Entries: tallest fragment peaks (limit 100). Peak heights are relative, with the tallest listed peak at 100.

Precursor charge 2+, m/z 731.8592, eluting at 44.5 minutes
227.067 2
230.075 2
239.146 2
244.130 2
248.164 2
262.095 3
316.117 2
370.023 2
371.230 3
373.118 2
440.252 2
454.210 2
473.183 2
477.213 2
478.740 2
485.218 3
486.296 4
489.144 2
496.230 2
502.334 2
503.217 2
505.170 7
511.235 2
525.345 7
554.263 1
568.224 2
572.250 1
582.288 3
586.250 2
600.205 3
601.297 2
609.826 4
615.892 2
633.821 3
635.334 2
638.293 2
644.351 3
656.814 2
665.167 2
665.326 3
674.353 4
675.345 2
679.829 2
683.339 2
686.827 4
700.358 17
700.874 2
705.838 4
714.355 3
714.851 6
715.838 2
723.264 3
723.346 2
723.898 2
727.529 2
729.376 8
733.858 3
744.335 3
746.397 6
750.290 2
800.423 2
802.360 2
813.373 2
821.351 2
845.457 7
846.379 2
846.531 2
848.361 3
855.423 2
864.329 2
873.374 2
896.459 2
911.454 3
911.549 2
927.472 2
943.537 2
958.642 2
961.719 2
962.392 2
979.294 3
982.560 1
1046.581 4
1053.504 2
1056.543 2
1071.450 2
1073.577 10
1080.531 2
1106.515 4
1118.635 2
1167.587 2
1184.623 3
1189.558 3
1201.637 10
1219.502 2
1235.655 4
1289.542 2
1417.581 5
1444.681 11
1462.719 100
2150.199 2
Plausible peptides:
1) NM(ox)QDLVEDLKNK 99%
Modifications: oxidation on M2
Elemental formula: C60H103N17O23S
Calculated monoisotopic mass: 1461.7133 Da
Precursor error: -6.5 ppm
Bonds covered: 6 of 11
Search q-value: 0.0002
Measured neutral mass: 1461.704 Da
Order not shown by the fragments: N1-M2, E7-D8, L9-K12
Matched peaks: y2-NH3 = 244.130, b3-NH3 = 373.118, y4 = 502.334, b4 = 505.170, prec-NH3++ = 723.346, y6-NH3 = 729.376, y6 = 746.397, y7 = 845.457, y9-NH3 = 1056.543, y9 = 1073.577, y10-NH3 = 1184.623, y10 = 1201.637, prec = 1462.719

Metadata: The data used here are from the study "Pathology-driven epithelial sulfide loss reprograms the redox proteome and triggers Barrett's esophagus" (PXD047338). organism=Homo sapiens. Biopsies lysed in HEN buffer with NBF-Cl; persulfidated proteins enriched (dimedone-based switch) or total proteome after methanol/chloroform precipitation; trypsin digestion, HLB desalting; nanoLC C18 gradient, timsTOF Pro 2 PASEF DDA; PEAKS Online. The sample: material: esophageal biopsy. The proteins were cleaved with trypsin. The spectra were recorded on timsTOF Pro 2.